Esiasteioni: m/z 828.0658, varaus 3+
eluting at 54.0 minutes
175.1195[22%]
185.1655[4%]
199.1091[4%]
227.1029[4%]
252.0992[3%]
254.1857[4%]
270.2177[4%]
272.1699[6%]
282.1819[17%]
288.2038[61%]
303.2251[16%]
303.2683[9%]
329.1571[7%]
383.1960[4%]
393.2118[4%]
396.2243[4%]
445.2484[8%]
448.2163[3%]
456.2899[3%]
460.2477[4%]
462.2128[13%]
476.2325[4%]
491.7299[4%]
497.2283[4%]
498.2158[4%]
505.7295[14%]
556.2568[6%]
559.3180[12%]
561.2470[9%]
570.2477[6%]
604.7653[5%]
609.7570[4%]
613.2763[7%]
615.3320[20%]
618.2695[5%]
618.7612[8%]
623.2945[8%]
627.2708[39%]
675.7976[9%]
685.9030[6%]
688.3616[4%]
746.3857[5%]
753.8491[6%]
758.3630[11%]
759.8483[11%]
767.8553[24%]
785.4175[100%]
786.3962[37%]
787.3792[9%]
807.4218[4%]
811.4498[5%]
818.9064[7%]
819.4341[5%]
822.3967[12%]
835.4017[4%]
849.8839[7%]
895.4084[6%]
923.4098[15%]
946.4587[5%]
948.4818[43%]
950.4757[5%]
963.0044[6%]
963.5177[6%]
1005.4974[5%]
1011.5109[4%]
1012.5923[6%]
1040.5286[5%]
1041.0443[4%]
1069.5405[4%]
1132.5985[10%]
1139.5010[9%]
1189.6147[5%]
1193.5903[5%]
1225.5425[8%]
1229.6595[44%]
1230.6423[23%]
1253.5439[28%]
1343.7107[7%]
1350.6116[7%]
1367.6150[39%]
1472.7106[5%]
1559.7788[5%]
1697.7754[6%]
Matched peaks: 175.1195: y1 | 288.2038: y2 | 460.2477: y4 | 559.3180: y5 | 688.3616: y6 | 785.4175: y7 | 393.2118: y7^2+ | 948.4818: y8 | 1132.5985: y9 | 1229.6595: y10 | 615.3320: y10^2+ | 1343.7107: y11 | 1559.7788: y13 | 329.1571: b3 | 476.2325: b4 | 623.2945: b5 | 923.4098: b7 | 462.2128: b7^2+ | 505.7295: b8^2+ | 1139.5010: b9 | 570.2477: b9^2+ | 1253.5439: b10 | 627.2708: b10^2+ | 1350.6116: b11 | 675.7976: b11^2+ | 767.8553: b12^2+ | 1697.7754: b13 | 561.2470: b9-H2O^2+ | 618.2695: b10-H2O^2+ | 618.7612: b10-NH3^2+ | 1225.5425: a10 | 822.3967: p-NH3^3+ | 199.1091: int PE-CO | 227.1029: int PE | 254.1857: int PK[Propionyl]-CO | 282.1819: int PK[Propionyl] | 383.1960: int PEVG | 396.2243: int NPK[Propionyl] | 445.2484: int PK[Propionyl]Y
Likeliest peptide: RGDFFYHSENPK[Propionyl]YPEVGDLR (strong)
Modified residues: propionylation on K12
Molecular formula: C113H160N30O34
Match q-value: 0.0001
Order not fixed by the main ion series: R1-D3, Y6-H7, G17-D18

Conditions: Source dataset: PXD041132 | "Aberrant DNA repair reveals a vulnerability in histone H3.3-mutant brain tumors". Sample organism: Homo sapiens. Experimental condition: strain: U2OS; material: cells (histone gel bands from total extract). The proteins were cleaved with trypsin. Peptides were fragmented with HCD and the spectra were recorded on Q Exactive HF.